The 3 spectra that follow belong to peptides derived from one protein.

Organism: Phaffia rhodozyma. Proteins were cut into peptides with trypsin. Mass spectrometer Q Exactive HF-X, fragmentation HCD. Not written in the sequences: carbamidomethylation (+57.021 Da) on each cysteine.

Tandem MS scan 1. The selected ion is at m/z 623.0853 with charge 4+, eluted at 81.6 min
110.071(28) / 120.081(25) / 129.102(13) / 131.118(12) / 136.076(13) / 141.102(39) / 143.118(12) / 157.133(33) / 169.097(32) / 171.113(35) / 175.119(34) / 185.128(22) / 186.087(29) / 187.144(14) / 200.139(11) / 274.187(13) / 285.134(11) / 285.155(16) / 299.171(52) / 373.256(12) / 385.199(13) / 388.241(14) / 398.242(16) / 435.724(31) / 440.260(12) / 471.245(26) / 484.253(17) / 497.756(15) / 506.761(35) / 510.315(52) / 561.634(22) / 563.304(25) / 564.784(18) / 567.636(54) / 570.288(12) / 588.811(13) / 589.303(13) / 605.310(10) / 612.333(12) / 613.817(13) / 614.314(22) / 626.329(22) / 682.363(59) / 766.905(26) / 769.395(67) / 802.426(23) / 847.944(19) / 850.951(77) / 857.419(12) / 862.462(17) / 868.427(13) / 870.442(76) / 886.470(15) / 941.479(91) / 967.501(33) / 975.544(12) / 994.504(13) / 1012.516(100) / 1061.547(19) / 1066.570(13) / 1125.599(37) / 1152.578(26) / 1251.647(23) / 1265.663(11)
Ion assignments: 110.071 = immonium H | 120.081 = immonium F | 143.118 = a2 | 157.133 = int(LA-CO) | 171.113 = b2 | 175.119 = y1 | 185.128 = int(LA) | 186.087 = int(GQ) | 274.187 = y2 | 285.134 = int(FH) | 285.155 = int(GQV) | 299.171 = b3 | 373.256 = y3 | 385.199 = y7 2+ | 398.242 = b4 | 435.724 = y8 2+ | 471.245 = y9 2+ | 497.756 = y10-H2O 2+ | 506.761 = y10 2+ | 510.315 = y4 | 563.304 = y11 2+ | 570.288 = int(PTASNV) | 682.363 = y6 | 769.395 = y7 | 847.944 = y17 2+ | 870.442 = y8 | 941.479 = y9 | 975.544 = b9-H2O | 994.504 = y10-H2O | 1012.516 = y10 | 1125.599 = y11 | 1265.663 = b12
Proposed sequence: IGQVLFHPTASNVLAATSGDHVVR 0.99

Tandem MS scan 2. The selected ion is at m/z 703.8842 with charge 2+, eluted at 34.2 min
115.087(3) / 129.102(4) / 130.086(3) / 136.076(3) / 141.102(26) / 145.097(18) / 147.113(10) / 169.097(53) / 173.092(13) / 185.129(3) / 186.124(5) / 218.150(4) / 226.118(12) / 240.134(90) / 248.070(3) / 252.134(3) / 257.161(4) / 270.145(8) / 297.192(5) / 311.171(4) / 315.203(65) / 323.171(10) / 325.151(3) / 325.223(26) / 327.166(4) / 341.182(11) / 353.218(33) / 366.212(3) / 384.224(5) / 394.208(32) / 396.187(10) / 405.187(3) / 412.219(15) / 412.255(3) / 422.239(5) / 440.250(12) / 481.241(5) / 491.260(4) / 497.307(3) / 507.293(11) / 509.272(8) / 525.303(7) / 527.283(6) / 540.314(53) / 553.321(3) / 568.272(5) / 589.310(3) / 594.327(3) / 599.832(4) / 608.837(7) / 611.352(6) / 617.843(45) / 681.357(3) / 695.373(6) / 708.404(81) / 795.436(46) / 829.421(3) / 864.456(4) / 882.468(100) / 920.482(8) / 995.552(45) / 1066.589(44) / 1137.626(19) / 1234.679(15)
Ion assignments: 129.102 = y1-H2O | 130.086 = y1-NH3 | 141.102 = int(AP-CO) | 145.097 = a2 | 147.113 = y1 | 169.097 = int(AP) | 173.092 = b2 | 185.129 = int(AL) | 218.150 = y2 | 226.118 = int(PQ) | 240.134 = int(APA) | 252.134 = b3-H2O | 270.145 = b3 | 297.192 = y3-H2O | 311.171 = int(APAA) | 315.203 = y3 | 323.171 = b4-H2O | 341.182 = b4 | 353.218 = int(PAAL) | 384.224 = a5 | 394.208 = b5-H2O | 412.219 = b5 | 440.250 = int(PAALS) | 491.260 = int(PAPQP) | 497.307 = a6 | 507.293 = b6-H2O | 525.303 = b6 | 527.283 = int(PAALSS) | 540.314 = y5 | 594.327 = b7-H2O | 608.837 = y13-H2O 2+ | 611.352 = y6 | 617.843 = y13 2+ | 681.357 = b8-H2O | 695.373 = precursor-NH3 2+ | 708.404 = y7 | 795.436 = y8 | 864.456 = y9-H2O | 882.468 = y9 | 995.552 = y10 | 1066.589 = y11 | 1137.626 = y12 | 1234.679 = y13
Proposed sequence: TAPAALSSPAPQPAK 0.99

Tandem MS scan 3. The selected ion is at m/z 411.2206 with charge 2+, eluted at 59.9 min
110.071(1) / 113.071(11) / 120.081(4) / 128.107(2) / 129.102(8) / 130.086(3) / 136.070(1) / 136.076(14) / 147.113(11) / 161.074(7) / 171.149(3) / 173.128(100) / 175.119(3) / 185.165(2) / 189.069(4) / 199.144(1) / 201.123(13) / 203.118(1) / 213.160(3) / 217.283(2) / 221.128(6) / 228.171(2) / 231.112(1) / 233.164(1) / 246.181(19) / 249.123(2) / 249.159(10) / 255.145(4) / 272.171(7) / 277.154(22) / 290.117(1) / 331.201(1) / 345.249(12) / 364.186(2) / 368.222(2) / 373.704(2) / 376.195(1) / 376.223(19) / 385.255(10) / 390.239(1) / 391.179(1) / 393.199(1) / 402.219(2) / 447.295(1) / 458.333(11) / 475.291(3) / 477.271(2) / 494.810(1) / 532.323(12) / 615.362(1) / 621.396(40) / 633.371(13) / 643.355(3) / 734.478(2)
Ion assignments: 120.081 = immonium F | 161.074 = a2 | 175.119 = y1 | 189.069 = b2 | 255.145 = y2-NH3 | 272.171 = y2 | 290.117 = b3 | 373.704 = y6-H2O 2+ | 385.255 = y3 | 402.219 = precursor-H2O 2+ | 532.323 = y4 | 615.362 = y5-H2O | 633.371 = y5
Proposed sequence: GMTFLPR 0.99
Probably co-isolated: SLYLVVK, charge 2, m/z 411.26; its peaks: 147.113 = y1 | 201.123 = b2 | 246.181 = y2 | 345.249 = y3 | 364.186 = b3 | 458.333 = y4 | 477.271 = b4 | 621.396 = y5 | 734.478 = y6

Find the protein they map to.
Coronin (A0A0F7SSY7).

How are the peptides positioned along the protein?
IGQVLFHPTASNVLAATSGDHVVR (151-174), GMTFLPR (332-338), TAPAALSSPAPQPAK (433-447).

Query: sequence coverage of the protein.
The protein has 573 residues and they cover 46 of them (8%).